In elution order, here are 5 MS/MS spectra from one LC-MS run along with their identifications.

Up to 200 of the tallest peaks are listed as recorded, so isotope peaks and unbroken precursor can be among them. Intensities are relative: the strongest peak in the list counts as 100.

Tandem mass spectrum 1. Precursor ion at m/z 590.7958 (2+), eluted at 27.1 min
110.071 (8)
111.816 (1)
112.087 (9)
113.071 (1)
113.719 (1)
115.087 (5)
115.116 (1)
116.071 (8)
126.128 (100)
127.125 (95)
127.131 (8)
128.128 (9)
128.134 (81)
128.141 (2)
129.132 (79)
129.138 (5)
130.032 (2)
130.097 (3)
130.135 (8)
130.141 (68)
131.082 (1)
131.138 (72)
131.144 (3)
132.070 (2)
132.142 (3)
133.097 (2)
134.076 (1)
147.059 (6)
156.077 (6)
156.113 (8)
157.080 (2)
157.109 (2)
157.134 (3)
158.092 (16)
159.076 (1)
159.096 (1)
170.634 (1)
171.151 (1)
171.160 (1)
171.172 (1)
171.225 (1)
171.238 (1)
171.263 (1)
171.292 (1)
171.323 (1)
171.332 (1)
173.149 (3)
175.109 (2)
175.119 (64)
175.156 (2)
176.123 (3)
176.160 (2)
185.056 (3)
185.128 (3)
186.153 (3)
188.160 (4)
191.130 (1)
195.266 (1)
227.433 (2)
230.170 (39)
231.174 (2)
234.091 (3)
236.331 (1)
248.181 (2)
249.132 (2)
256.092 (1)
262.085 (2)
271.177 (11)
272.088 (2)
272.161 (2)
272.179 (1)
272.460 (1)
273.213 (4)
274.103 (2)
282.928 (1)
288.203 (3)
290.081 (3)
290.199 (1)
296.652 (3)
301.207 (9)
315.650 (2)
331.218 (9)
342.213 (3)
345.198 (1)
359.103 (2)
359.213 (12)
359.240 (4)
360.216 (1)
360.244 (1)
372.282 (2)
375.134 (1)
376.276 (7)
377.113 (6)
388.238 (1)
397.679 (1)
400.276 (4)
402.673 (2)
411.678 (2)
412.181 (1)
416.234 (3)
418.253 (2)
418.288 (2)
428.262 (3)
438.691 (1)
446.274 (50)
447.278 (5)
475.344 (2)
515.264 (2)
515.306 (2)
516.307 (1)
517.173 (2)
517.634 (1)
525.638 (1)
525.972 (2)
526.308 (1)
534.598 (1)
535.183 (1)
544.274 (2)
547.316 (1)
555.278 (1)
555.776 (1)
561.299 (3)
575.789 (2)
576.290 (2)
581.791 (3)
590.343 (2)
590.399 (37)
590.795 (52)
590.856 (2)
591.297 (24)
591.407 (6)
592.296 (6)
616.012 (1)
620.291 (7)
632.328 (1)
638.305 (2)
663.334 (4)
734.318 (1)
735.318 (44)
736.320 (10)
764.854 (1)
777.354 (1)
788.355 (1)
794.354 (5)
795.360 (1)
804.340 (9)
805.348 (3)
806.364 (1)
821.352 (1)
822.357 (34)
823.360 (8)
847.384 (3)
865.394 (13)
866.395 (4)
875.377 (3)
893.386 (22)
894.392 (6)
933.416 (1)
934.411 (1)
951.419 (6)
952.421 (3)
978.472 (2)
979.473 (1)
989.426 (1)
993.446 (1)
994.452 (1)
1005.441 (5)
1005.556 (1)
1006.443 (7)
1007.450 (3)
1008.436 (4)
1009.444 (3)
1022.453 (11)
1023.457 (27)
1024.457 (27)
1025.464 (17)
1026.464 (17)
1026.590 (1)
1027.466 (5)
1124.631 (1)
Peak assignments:
175.119,y1
288.203,y2
359.240,y3
446.274,y4
561.299,y5
359.213,b1
620.291,b3
735.318,b4
822.357,b5
893.386,b6
157.109,y1-H2O
158.092,y1-NH3
271.177,y2-NH3
342.213,y3-NH3
428.262,y4-H2O
544.274,y5-NH3
804.340,b5-H2O
875.377,b6-H2O
331.218,a1
418.253,a2
794.354,a5
865.394,a6
581.791,p-H2O^2
590.795,p^2
131.082,int SA-CO
157.134,int AL-CO
159.076,int SA
185.128,int AL
234.091,int SC[+71.0371]-CO
256.092,int DSA-H2O
262.085,int SC[+71.0371]
272.161,int SAL
274.103,int DSA
290.081,int C[+71.0371]D
359.103,int SC[+71.0371]D-H2O
377.113,int SC[+71.0371]D
112.087,imm(R-NH3)
230.170,cleaved tag
126.128,tag reporter
127.125,tag reporter
127.131,tag reporter
128.128,tag reporter
128.134,tag reporter
128.141,tag reporter
129.132,tag reporter
129.138,tag reporter
130.135,tag reporter
130.141,tag reporter
131.138,tag reporter
131.144,tag reporter
132.142,tag reporter isotope
159.096,y1-NH3 isotope
176.123,y1 isotope
231.174,cleaved tag isotope
272.179,y2-NH3 isotope
360.216,b1 isotope
360.244,y3 isotope
447.278,y4 isotope
591.297,p^2 isotope
736.320,b4 isotope
795.360,a5 isotope
805.348,b5-H2O isotope
823.360,b5 isotope
866.395,a6 isotope
894.392,b6 isotope
Potential peptides:
  [+229.1629]-ESC[+71.0371]DSALR: 0.90
Protein: F-actin-capping protein subunit alpha-1 (CAPZA1, P52907); Residues: 122-129

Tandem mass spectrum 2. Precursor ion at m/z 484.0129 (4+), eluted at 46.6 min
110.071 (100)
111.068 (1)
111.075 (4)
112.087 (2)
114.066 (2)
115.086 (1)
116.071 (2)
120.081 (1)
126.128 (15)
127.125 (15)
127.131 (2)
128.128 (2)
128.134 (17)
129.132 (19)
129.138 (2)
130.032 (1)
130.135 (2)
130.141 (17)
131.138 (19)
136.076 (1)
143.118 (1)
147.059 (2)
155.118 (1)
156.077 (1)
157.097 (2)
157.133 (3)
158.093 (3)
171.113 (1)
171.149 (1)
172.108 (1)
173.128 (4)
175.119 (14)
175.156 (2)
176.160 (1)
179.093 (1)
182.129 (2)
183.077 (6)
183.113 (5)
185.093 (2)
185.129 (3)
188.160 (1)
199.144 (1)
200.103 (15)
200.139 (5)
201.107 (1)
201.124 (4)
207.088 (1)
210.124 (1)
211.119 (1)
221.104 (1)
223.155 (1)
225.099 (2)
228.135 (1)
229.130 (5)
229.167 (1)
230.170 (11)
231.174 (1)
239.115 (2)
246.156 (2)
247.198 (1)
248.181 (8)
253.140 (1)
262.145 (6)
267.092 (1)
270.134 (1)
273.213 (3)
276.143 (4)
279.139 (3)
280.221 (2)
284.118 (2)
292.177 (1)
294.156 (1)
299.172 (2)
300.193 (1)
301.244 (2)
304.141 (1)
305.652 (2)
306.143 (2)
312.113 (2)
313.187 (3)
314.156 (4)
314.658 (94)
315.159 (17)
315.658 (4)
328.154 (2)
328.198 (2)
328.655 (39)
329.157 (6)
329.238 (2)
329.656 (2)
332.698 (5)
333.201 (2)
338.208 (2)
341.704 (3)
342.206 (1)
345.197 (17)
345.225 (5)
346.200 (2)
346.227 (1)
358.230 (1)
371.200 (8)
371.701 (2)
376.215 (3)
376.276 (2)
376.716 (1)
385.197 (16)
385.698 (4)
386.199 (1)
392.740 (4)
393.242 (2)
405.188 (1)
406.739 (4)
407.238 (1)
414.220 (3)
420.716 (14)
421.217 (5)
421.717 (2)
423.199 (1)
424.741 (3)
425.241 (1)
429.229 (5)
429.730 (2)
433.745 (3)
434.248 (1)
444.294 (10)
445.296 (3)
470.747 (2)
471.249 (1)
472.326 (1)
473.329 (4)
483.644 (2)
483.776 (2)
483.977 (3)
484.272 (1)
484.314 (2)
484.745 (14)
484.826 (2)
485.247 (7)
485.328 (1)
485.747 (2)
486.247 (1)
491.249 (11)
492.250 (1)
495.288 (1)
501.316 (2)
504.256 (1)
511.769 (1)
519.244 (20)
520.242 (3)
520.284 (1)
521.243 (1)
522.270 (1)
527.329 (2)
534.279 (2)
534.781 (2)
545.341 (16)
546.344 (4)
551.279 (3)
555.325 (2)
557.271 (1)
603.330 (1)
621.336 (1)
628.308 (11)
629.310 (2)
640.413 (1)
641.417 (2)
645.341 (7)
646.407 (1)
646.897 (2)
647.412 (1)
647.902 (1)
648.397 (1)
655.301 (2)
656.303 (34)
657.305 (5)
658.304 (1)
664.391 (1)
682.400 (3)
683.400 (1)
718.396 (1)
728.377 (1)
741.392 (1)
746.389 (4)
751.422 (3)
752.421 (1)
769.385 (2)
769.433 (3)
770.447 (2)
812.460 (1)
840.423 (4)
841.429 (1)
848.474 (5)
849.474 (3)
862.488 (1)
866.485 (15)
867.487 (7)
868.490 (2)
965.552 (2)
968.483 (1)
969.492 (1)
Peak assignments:
175.119,y1
246.156,y2
345.225,y3
444.294,y4
545.341,y5
682.400,y6
341.704,y6^2
228.135,y6^3
769.433,y7
866.485,y8
433.745,y8^2
965.552,y9
345.197,b1
519.244,b2
656.303,b3
328.655,b3^2
769.385,b4
385.197,b4^2
840.423,b5
420.716,b5^2
968.483,b6
534.279,b7^2
158.093,y1-NH3
229.130,y2-NH3
328.198,y3-NH3
527.329,y5-H2O
664.391,y6-H2O
332.698,y6-H2O^2
751.422,y7-H2O
376.215,y7-H2O^2
848.474,y8-H2O
424.741,y8-H2O^2
491.249,a2
628.308,a3
741.392,a4
143.118,int VA-CO
157.097,int PS-CO
157.133,int LA-CO
171.113,int VA
171.149,int VV-CO
172.108,int AQ-CO
173.128,int TV-CO
183.113,int TV-H2O
185.093,int PS
185.129,int LA
199.144,int VV
200.103,int AQ
201.124,int TV
207.088,int SH-H2O
211.119,int HT-CO
221.104,int HT-H2O
225.099,int SH
239.115,int HT
284.118,int C[+71.0371]H-CO
299.172,int AQV
300.193,int TVV
312.113,int C[+71.0371]H
313.187,int LAQ
421.217,int VPSH
423.199,int PSHT
522.270,int PSHTV
621.336,int PSHTVV
110.071,imm(H)
112.087,imm(R-NH3)
230.170,cleaved tag
126.128,tag reporter
127.125,tag reporter
127.131,tag reporter
128.128,tag reporter
128.134,tag reporter
129.132,tag reporter
129.138,tag reporter
130.135,tag reporter
130.141,tag reporter
131.138,tag reporter
111.075,imm(H) isotope
201.107,int AQ isotope
231.174,cleaved tag isotope
329.157,b3^2 isotope
329.656,b3^2 2nd isotope
333.201,y6-H2O^2 isotope
342.206,y6^2 isotope
346.200,b1 isotope
346.227,y3 isotope
376.716,y7-H2O^2 isotope
385.698,b4^2 isotope
386.199,b4^2 2nd isotope
425.241,y8-H2O^2 isotope
434.248,y8^2 isotope
445.296,y4 isotope
492.250,a2 isotope
520.242,b2 isotope
521.243,b2 2nd isotope
534.781,b7^2 isotope
546.344,y5 isotope
629.310,a3 isotope
657.305,b3 isotope
658.304,b3 2nd isotope
683.400,y6 isotope
752.421,y7-H2O isotope
841.429,b5 isotope
849.474,y8-H2O isotope
867.487,y8 isotope
868.490,y8 2nd isotope
969.492,b6 isotope
Potential peptides:
  [+229.1629]-DC[+71.0371]HLAQVPSHTVVAR: 0.90
Protein: Serotransferrin (TF, P02787); Residues: 259-273

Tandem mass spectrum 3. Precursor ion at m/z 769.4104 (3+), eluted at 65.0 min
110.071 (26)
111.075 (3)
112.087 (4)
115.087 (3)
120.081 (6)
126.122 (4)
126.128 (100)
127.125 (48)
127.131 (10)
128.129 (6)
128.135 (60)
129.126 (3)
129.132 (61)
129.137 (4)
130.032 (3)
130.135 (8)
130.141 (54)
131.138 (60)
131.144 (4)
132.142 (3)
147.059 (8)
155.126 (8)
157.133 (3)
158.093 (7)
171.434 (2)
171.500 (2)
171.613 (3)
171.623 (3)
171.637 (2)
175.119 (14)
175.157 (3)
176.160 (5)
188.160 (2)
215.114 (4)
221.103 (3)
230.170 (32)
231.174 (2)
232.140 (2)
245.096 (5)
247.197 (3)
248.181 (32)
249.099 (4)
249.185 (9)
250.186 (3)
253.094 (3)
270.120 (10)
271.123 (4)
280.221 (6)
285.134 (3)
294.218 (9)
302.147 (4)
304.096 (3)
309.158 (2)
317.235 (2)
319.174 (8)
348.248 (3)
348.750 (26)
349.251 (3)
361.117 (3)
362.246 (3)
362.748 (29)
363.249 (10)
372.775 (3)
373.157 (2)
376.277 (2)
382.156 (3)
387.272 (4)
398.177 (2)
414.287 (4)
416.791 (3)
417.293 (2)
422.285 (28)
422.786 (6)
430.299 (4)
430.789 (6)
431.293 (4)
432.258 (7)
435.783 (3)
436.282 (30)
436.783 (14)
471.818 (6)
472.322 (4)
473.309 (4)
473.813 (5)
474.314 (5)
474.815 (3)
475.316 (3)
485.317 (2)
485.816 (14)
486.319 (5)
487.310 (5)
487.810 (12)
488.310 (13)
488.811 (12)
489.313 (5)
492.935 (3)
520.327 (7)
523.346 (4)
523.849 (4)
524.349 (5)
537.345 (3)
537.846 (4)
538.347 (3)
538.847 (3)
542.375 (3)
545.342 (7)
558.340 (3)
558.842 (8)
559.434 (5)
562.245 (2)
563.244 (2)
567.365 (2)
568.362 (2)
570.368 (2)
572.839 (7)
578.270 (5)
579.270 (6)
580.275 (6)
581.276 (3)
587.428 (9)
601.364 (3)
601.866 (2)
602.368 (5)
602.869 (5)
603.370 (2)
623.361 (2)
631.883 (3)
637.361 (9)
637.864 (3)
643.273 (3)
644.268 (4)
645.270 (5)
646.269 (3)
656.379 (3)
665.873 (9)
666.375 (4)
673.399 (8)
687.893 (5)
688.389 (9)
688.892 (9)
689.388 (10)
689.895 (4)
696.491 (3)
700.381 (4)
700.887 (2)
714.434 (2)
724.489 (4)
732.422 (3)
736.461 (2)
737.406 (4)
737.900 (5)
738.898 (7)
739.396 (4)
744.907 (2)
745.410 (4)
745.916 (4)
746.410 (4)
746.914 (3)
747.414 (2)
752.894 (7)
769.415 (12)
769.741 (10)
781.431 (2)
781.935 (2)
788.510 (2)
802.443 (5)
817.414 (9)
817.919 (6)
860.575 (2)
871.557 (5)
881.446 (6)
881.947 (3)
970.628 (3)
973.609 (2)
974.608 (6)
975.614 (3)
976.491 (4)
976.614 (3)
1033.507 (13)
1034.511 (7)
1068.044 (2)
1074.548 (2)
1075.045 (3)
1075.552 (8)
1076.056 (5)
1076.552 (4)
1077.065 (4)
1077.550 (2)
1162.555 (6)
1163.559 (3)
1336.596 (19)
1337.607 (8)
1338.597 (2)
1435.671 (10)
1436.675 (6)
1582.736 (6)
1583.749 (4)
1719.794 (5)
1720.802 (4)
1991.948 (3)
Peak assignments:
175.119,y1
232.140,y2
319.174,y3
432.258,y4
545.342,y5
673.399,y6
802.443,y7
976.491,y8
1033.507,y9
1162.555,y10
1336.596,y11
1435.671,y12
1582.736,y13
1719.794,y14
587.428,b1
294.218,b1^2
724.489,b2
362.748,b2^2
871.557,b3
436.282,b3^2
970.628,b4
485.816,b4^2
572.839,b5^2
637.361,b6^2
665.873,b7^2
752.894,b8^2
817.414,b9^2
881.446,b10^2
158.093,y1-NH3
215.114,y2-NH3
302.147,y3-NH3
656.379,y6-NH3
559.434,a1
696.491,a2
769.415,p^3
285.134,int HF
304.096,int C[+71.0371]E
361.117,int C[+71.0371]EG
110.071,imm(H)
112.087,imm(R-NH3)
120.081,imm(F)
230.170,cleaved tag
126.122,tag reporter
126.128,tag reporter
127.125,tag reporter
127.131,tag reporter
128.129,tag reporter
128.135,tag reporter
129.126,tag reporter
129.132,tag reporter
129.137,tag reporter
130.135,tag reporter
130.141,tag reporter
131.138,tag reporter
131.144,tag reporter
111.075,imm(H) isotope
132.142,tag reporter isotope
231.174,cleaved tag isotope
363.249,b2^2 isotope
436.783,b3^2 isotope
486.319,b4^2 isotope
637.864,b6^2 isotope
666.375,b7^2 isotope
817.919,b9^2 isotope
881.947,b10^2 isotope
1034.511,y9 isotope
1163.559,y10 isotope
1337.607,y11 isotope
1436.675,y12 isotope
1583.749,y13 isotope
1720.802,y14 isotope
Potential peptides:
  [+229.1629]-K[+229.1629]HFVC[+71.0371]EGC[+71.0371]EQLLSGR: 0.90
Protein: LIM and cysteine-rich domains protein 1 (LMCD1, Q9NZU5); Residues: 331-345

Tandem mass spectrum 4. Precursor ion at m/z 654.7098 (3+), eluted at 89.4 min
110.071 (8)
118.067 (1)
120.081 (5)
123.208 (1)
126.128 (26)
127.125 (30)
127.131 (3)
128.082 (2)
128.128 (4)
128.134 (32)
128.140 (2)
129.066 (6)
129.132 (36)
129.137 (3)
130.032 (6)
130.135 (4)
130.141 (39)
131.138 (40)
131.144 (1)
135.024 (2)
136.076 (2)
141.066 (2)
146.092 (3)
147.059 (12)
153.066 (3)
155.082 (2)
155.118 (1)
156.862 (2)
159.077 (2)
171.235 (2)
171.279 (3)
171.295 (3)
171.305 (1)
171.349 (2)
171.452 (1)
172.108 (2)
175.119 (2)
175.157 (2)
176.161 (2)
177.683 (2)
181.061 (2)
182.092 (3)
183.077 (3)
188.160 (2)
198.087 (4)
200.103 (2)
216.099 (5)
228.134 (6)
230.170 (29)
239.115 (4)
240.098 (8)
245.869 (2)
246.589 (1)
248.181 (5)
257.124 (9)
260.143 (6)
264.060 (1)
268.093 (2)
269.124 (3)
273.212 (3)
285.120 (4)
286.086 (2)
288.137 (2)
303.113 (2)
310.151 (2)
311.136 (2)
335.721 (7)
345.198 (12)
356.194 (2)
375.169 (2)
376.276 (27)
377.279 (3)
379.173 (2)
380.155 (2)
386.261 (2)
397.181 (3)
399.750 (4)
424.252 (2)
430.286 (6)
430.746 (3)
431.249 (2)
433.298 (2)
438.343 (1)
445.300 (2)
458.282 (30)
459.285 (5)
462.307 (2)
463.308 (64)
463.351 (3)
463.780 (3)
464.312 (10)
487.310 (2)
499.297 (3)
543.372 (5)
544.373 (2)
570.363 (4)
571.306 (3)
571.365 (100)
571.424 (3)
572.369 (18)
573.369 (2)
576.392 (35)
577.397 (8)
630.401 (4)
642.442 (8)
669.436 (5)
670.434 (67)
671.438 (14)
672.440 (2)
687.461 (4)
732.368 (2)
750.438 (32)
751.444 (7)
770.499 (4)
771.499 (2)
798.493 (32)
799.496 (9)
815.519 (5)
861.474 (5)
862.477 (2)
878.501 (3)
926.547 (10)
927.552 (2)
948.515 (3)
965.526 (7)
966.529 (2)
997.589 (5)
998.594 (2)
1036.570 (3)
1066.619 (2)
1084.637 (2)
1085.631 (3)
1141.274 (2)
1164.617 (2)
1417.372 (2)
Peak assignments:
376.276,y1
463.308,y2
576.392,y3
750.438,y4
878.501,y5
965.526,y6
1036.570,y7
1164.617,y8
345.198,b1
458.282,b2
571.365,b3
670.434,b4
798.493,b5
926.547,b6
997.589,b7
445.300,y2-H2O
861.474,y5-NH3
430.746,y5-H2O^2
1066.619,b8-H2O
430.286,a2
543.372,a3
642.442,a4
770.499,a5
141.066,int AS-H2O
159.077,int AS
172.108,int QA-CO
198.087,int SQ-H2O
200.103,int QA
216.099,int SQ
228.134,int VQ
257.124,int QQ
260.143,int C[+71.0371]L-CO
288.137,int C[+71.0371]L
303.113,int QC[+71.0371]
356.194,int VQQ
375.169,int C[+71.0371]LS
230.170,cleaved tag
126.128,tag reporter
127.125,tag reporter
127.131,tag reporter
128.128,tag reporter
128.134,tag reporter
128.140,tag reporter
129.132,tag reporter
129.137,tag reporter
130.135,tag reporter
130.141,tag reporter
131.138,tag reporter
131.144,tag reporter
377.279,y1 isotope
431.249,y5-H2O^2 isotope
459.285,b2 isotope
464.312,y2 isotope
544.373,a3 isotope
572.369,b3 isotope
573.369,b3 2nd isotope
577.397,y3 isotope
671.438,b4 isotope
672.440,b4 2nd isotope
751.444,y4 isotope
771.499,a5 isotope
799.496,b5 isotope
862.477,y5-NH3 isotope
927.552,b6 isotope
966.529,y6 isotope
998.594,b7 isotope
Potential peptides:
  [+229.1629]-DLLVQQASQC[+71.0371]LSK[+229.1629]: 0.90
Protein: Heterogeneous nuclear ribonucleoprotein U-like protein 2 (HNRNPUL2, Q1KMD3); Residues: 509-521

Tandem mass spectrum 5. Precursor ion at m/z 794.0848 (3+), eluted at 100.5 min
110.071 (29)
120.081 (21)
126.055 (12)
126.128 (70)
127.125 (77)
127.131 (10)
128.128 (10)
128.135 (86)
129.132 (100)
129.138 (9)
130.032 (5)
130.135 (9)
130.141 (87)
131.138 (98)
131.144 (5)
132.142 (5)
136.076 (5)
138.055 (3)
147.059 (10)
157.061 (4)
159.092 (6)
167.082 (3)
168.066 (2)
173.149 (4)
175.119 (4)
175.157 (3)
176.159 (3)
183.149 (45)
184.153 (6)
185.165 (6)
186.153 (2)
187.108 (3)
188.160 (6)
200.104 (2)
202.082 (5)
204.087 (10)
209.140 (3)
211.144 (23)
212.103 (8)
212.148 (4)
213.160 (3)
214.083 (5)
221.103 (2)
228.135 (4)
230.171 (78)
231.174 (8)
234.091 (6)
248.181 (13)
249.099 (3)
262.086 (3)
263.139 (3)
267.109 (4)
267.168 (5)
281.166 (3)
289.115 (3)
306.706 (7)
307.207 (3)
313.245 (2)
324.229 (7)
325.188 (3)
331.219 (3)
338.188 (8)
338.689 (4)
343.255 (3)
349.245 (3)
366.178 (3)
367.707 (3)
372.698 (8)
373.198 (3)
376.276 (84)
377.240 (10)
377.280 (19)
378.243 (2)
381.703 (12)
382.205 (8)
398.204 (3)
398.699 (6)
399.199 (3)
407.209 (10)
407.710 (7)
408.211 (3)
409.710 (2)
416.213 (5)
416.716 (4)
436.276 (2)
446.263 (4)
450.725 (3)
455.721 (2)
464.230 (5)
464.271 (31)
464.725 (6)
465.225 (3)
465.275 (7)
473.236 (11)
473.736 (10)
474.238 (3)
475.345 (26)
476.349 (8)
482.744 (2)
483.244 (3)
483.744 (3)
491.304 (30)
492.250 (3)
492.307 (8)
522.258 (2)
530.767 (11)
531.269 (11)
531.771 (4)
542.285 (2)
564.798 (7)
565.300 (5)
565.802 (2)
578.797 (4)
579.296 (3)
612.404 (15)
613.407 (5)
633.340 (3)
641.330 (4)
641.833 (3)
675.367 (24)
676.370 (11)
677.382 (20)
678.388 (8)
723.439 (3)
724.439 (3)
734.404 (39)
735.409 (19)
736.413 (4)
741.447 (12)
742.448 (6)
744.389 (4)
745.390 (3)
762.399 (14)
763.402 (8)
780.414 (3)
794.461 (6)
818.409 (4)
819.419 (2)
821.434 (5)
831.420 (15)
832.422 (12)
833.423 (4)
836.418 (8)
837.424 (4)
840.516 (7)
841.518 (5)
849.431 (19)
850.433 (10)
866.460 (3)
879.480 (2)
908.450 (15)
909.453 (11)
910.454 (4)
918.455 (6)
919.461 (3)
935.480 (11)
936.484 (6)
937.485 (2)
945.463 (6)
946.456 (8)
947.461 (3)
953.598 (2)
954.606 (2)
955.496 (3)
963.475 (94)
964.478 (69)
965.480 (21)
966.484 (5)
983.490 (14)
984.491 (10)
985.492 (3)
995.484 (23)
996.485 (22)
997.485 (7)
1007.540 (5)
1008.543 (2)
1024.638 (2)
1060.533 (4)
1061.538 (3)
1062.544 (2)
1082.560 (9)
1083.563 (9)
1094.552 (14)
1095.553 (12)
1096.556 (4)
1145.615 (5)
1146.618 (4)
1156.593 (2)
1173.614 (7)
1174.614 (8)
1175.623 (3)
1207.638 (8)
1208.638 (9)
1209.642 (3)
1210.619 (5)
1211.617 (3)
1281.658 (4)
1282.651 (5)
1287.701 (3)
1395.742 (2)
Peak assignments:
376.276,y1
491.304,y2
677.382,y3
734.404,y4
367.707,y4^2
908.450,y5
995.484,y6
1094.552,y7
1207.638,y8
377.240,b1
464.271,b2
675.367,b4
762.399,b5
849.431,b6
963.475,b7
1060.533,b8
1173.614,b9
446.263,b2-H2O
744.389,b5-H2O
831.420,b6-H2O
945.463,b7-H2O
946.456,b7-NH3
1156.593,b9-NH3
349.245,a1
436.276,a2
821.434,a6
935.480,a7
1145.615,a9
183.149,int PI-CO
185.165,int IV-CO
187.108,int VS
202.082,int NS
211.144,int PI
212.103,int PN
213.160,int IV
234.091,int SC[+71.0371]-CO
262.086,int SC[+71.0371]
289.115,int NSS
324.229,int PII
325.188,int NPI
474.238,int IVSC[+71.0371]
120.081,imm(F)
159.092,imm(W)
230.171,cleaved tag
126.128,tag reporter
127.125,tag reporter
127.131,tag reporter
128.128,tag reporter
128.135,tag reporter
129.132,tag reporter
129.138,tag reporter
130.135,tag reporter
130.141,tag reporter
131.138,tag reporter
131.144,tag reporter
132.142,tag reporter isotope
184.153,int PI-CO isotope
212.148,int PI isotope
231.174,cleaved tag isotope
377.280,y1 isotope
378.243,b1 isotope
465.275,b2 isotope
492.307,y2 isotope
676.370,b4 isotope
678.388,y3 isotope
735.409,y4 isotope
736.413,y4 2nd isotope
745.390,b5-H2O isotope
763.402,b5 isotope
832.422,b6-H2O isotope
833.423,b6-H2O 2nd isotope
850.433,b6 isotope
909.453,y5 isotope
910.454,y5 2nd isotope
936.484,a7 isotope
937.485,a7 2nd isotope
947.461,b7-NH3 isotope
964.478,b7 isotope
965.480,b7 2nd isotope
966.484,b7 3rd isotope
996.485,y6 isotope
997.485,y6 2nd isotope
1061.538,b8 isotope
1062.544,b8 2nd isotope
1095.553,y7 isotope
1096.556,y7 2nd isotope
1146.618,a9 isotope
1174.614,b9 isotope
1175.623,b9 2nd isotope
1208.638,y8 isotope
1209.642,y8 2nd isotope
Potential peptides:
  [+229.1629]-FSPNSSNPIIVSC[+71.0371]GWDK[+229.1629]: 0.90
Protein: Small ribosomal subunit protein RACK1 (RACK1, P63244); Residues: 156-172

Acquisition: Organism: Homo sapiens. Protease: trypsin. The peptide ions were fragmented by HCD; the mass spectrometer was LTQ Orbitrap.